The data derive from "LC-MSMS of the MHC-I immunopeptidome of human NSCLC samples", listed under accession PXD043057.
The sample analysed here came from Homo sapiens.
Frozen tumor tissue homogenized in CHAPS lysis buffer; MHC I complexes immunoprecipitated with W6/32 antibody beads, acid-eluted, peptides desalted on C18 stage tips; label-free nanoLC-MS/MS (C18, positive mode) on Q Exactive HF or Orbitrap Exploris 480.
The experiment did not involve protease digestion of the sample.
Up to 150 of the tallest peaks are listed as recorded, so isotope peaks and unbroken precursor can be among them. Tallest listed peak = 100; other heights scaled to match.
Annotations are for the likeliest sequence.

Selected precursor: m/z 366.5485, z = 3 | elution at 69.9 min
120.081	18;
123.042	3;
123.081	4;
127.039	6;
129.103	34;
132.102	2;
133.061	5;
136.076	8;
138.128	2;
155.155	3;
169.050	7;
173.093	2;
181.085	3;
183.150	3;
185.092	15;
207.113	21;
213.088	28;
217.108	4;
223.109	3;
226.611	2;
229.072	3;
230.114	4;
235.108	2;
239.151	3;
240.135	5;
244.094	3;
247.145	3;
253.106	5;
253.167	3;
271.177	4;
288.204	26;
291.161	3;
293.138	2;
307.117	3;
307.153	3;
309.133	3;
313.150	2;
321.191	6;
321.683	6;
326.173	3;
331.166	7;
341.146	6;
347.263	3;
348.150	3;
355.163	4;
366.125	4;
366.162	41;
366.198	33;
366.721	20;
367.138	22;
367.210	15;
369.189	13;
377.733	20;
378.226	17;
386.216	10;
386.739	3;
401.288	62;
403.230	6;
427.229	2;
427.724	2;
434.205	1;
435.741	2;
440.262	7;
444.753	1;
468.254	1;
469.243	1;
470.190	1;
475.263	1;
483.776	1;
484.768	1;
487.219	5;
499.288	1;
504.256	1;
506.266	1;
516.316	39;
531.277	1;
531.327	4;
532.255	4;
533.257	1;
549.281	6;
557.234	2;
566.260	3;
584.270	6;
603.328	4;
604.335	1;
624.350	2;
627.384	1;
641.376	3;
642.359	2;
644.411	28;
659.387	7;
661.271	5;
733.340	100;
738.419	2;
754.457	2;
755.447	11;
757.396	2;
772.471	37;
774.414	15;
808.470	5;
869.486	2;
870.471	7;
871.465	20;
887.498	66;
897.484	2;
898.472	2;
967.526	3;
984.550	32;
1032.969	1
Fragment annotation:
  132.102 y1
  288.204 y2
  401.288 y3
  516.316 y4
  644.411 y5
  772.471 y6
  386.739 y6(2+)
  887.498 y7
  984.550 y8
  326.173 b3
  483.776 b8(2+)
  271.177 y2-NH3
  499.288 y4-NH3
  627.384 y5-NH3
  754.457 y6-H2O
  755.447 y6-NH3
  377.733 y6-H2O(2+)
  378.226 y6-NH3(2+)
  869.486 y7-H2O
  870.471 y7-NH3
  435.741 y7-NH3(2+)
  967.526 y8-NH3
  475.263 b8-NH3(2+)
  183.150 a2
  185.092 int(PD-CO)
  213.088 int(PD)
  244.094 int(DQ)
  341.146 int(PDQ)
  469.243 int(PDQK)
  487.219 int(DQKD)
  584.270 int(PDQKD)
Sequence: LPDQKDLRL
How sure: very high, 99%
PTMs: none
Theoretical neutral mass: 1096.6241 Da
Precursor mass error: -0.4 ppm
Intensity explained: 44%
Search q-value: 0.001
Protein: F-box only protein 42 (FBXO42, Q6P3S6)
Species: Homo sapiens
Precursor neutral mass: 1096.624 Da
Stretches of unproven order: none